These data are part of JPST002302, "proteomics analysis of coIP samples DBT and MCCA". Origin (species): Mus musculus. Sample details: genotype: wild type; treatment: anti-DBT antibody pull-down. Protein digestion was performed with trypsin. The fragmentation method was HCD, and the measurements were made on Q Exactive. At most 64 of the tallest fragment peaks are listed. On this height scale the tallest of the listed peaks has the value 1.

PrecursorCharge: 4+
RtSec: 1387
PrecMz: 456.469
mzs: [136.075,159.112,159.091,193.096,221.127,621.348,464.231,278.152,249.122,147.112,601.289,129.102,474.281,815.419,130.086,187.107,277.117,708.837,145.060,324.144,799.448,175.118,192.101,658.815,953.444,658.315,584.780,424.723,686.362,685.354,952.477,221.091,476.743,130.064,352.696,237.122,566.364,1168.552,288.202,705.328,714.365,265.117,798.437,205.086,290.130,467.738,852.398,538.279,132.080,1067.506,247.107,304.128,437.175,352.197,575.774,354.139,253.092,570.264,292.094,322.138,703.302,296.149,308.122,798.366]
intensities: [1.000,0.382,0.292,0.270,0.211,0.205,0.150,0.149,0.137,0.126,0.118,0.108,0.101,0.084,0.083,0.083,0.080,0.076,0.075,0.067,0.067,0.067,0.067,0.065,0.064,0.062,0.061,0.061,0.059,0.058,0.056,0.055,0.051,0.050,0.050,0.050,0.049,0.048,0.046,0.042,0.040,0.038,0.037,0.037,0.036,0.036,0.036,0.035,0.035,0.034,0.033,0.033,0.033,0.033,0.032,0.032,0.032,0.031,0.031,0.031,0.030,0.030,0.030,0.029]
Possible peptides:
1. VSGYTFTDHTIHWMK	0.99
Formula: C84H119N21O23S
Matched intensity: 75%
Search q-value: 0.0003
Observed mass: 1821.847 Da
Stretches of unproven order: V1-S2, G3-Y4, T10-I11
Peak assignments: 129.10 y1-H2O | 130.09 y1-NH3 | 136.08 immonium Y | 145.06 int(SG) | 147.11 y1 | 159.09 immonium W | 159.11 a2 | 187.11 b2 | 193.10 int(GY-CO) | 221.09 int(GY) | 221.13 int(TF-CO) | 237.12 int(YT-CO) | 247.11 int(YT-H2O) | 249.12 int(TF) | 253.09 int(DH) | 265.12 int(YT) | 278.15 y2 | 296.15 int(HW-CO) | 304.13 int(GYT-H2O) | 308.12 int(SGY) | 322.14 int(GYT) | 324.14 int(HW) | 352.20 int(HTI) | 354.14 int(TDH) | 464.23 y3 | 467.74 y7-H2O^2 | 476.74 y7^2 | 538.28 int(TIHW) | 575.77 y9-H2O^2 | 584.78 y9^2 | 601.29 y4 | 658.32 y10^2 | 658.82 y10^2 M+1 | 708.84 y11^2 | 815.42 y6 | 952.48 y7 | 1067.51 y8 | 1168.55 y9